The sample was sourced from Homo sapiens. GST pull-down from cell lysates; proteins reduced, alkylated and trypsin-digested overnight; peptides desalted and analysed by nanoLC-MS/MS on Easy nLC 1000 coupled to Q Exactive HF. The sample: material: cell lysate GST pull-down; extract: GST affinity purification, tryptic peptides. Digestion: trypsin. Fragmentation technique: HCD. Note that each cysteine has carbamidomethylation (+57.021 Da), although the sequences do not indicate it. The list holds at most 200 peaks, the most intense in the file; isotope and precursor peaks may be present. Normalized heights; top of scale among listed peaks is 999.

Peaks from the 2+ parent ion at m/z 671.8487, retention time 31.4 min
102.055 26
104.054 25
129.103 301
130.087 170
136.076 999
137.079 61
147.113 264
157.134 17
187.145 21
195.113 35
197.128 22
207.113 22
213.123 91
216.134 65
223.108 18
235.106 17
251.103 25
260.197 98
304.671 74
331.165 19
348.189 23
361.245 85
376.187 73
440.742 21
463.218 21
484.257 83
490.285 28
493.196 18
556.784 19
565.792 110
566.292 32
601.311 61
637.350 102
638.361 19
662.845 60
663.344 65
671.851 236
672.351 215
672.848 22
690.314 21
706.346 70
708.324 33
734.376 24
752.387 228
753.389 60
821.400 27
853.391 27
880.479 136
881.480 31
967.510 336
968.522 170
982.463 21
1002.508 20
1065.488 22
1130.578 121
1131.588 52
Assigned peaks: y1 +K (147.11), y2 +L (260.20), y3 +T (361.25), y4 +E (490.29), y5 +F (637.35), y6 +D (752.39), y7 +K (880.48), y7^2 (440.74), y8 +S (967.51), y8^2 (484.26), y9 +Y (1130.58), y9^2 (565.79), y10^2 +A (601.31), b2 +[Formyl]-IA (213.12), b3 +Y (376.19), b4 +S (463.22), b6 +KD (706.35), b8 +FE (982.46), y1-18 (129.10), y1-17 (130.09), y6-18 (734.38), y9-18^2 (556.78), b2-18 (195.11), b9-18 (1065.49), a3 (348.19), p-18^2 (662.85), p-17^2 (663.34), p^2 (671.85), int(AY-28) (207.11), int(SK) (216.13), int(YS-28) (223.11), int(AY) (235.11), int(YS) (251.10), int(DFET) (493.20), imm. E (102.06), imm. Y (136.08), imm. Y 13C (137.08), y9^2 13C (566.29), p^2 13C (672.35), p^2 13C2 (672.85), y6 13C (753.39), y7 13C (881.48), y8 13C (968.52), y9 13C (1131.59)
Top candidate: [Formyl]-IAYSKDFETLK 0.85; or other 0.15
Molecular formula: C62H95N13O20
Monoisotopic mass: 1341.6816 Da
Precursor mass error: +0.9 ppm
Bond coverage: 10 of 10
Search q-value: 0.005
Protein: Glutathione S-transferase class-mu 26 kDa isozyme (P08515)
Protein's organism: Schistosoma japonicum
Neutral mass: 1341.683 Da
Residues whose order the peaks leave open: none